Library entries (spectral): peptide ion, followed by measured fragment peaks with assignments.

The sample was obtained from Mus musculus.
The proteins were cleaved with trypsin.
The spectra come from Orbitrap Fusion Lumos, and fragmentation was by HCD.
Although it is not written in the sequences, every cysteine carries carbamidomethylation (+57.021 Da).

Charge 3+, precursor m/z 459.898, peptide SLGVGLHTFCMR
120.08/12 immonium F
129.10/33 int(GV-CO)
130.09/5
132.10/6
136.08/13
143.12/7
147.11/7
157.10/6 int(GV)
171.08/15
173.10/4
173.13/100 a2
175.12/12 y1
183.15/4
185.16/4
201.12/19 b2
211.14/4
214.12/20 int(GVG)
219.08/16
239.11/5 int(HT)
258.15/9 b3
276.15/4
299.21/5
306.16/8 y2
308.17/4 int(GLH)
316.17/4
324.16/5
336.71/14
362.18/4
381.19/4
401.28/6
413.22/6
417.18/23 y6-H2O++
426.19/27 y6++
436.27/5
462.78/4
464.26/5
466.20/6 y3
477.21/7
502.24/7 y8-H2O++
511.24/12 y8++
526.30/4
528.26/5
560.77/5 y9++
575.35/14
577.32/9
580.28/11 y10-H2O++
584.40/8
585.37/15
586.36/7
589.29/25 y10++
601.34/6
608.38/5
613.26/21 y4
619.35/5
656.32/12
672.41/27
691.31/10
710.33/4
714.31/58 y5
724.30/6
805.46/7
833.36/6 y6-H2O
851.36/44 y6
1021.47/15 y8
Conf.: almost certain